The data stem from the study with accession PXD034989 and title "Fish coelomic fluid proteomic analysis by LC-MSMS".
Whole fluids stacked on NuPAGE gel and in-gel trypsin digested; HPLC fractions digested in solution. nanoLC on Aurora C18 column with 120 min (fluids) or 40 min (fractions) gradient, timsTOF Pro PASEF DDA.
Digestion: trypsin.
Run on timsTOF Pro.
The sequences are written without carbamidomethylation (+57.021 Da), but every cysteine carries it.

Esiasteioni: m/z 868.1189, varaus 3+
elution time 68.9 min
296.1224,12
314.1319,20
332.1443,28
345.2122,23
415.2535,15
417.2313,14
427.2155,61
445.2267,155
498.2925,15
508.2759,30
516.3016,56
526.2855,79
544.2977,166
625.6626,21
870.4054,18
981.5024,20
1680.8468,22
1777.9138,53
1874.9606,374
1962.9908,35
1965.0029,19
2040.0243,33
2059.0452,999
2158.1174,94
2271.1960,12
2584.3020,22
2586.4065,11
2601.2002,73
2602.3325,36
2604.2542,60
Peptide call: ETTLVPSPPPPDQHADVYLTVPTK
Est. probability: 0.90
Mods: none
Molecular formula: C118H184N28O38
Calculated mass: 2601.3326 Da
Precursor error: +0.9 ppm
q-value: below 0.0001
Measured neutral mass: 2601.335 Da
Matched peaks: 345.2122 (y3 +PTK); 1680.8468 (y15); 1777.9138 (y16 +P); 1874.9606 (y17 +P); 981.5024 (y18 2+ +S); 2059.0452 (y19 +P); 2158.1174 (y20 +V); 2271.1960 (y21 +L); 332.1443 (b3 +ETT); 445.2267 (b4 +L); 544.2977 (b5 +V); 314.1319 (b3-H2O); 427.2155 (b4-H2O); 526.2855 (b5-H2O); 2040.0243 (b19-H2O); 417.2313 (a4); 516.3016 (a5); 2602.3325 (parent); 415.2535 (internal TTLV)